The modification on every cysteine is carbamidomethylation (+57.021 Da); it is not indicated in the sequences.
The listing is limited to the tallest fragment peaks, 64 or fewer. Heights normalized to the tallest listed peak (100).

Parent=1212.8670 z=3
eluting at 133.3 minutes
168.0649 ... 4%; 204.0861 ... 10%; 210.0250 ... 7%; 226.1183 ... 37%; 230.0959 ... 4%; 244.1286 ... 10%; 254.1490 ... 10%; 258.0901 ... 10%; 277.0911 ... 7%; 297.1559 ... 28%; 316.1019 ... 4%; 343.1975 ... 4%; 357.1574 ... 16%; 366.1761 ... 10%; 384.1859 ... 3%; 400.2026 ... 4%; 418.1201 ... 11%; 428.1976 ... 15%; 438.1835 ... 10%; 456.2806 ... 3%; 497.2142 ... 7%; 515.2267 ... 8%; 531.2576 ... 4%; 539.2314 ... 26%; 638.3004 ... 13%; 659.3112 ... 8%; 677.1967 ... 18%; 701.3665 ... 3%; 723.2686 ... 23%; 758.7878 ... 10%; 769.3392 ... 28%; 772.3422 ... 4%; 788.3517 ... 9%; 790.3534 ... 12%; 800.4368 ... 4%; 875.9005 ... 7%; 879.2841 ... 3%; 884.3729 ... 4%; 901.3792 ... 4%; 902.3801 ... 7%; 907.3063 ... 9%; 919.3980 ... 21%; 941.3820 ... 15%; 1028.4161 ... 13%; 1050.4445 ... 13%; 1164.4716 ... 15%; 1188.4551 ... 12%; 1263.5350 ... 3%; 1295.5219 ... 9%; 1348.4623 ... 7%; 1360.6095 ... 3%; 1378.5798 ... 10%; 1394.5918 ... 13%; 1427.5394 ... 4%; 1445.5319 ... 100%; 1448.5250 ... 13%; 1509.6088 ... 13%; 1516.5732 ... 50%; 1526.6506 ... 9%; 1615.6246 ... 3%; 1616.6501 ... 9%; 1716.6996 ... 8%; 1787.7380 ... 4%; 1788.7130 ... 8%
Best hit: MPQASFQEMGGMVDKIVATVAPCCSGDMVTCMK [firm, 98%]
Elemental formula: C149H246N40O49S8
Explained intensity: 83%
Backbone bonds with an ion: 25 of 32
From protein: Albumin 1 (alb1, P21848)
Order taken from the database: M1-Q3, F6-Q7, K15-I16, C31-K33
Marked peaks:
1445.53	y12
1516.57	y13
226.12	int. PQ
769.34	y6
297.16	int. PQA
539.23	y4
723.27	y12^2
919.40	b8
677.20	int. PCCSGD
357.16	b3
941.38	y8
428.20	b4
1164.47	b11
1028.42	y9
1394.59	b13
1050.44	b9
638.30	y5
1509.61	b14
790.35	b7
1188.46	y10
418.12	int. PCC
244.13	int. DK
758.79	y13^2
258.09	int. PC
438.18	y3
1295.52	b12
659.31	int. PQASFQ
1716.70	y15
515.23	b5
902.38	b8-NH3
875.90	b16^2
1348.46	y11
497.21	b5-H2O
230.10	int. PC-CO
1787.74	y16
531.26	int. PQASF
343.20	int. VDK
1427.54	y12-H2O
400.20	a4
772.34	b7-H2O
884.37	y7
901.38	b8-H2O
1615.62	y14
456.28	int. VDKI
384.19	int. PQAS

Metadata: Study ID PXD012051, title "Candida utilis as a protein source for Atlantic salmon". The specimen is from Salmo salar. Sample details: material: blood plasma. Enzymatic digestion was performed using trypsin. Data acquired on Q Exactive.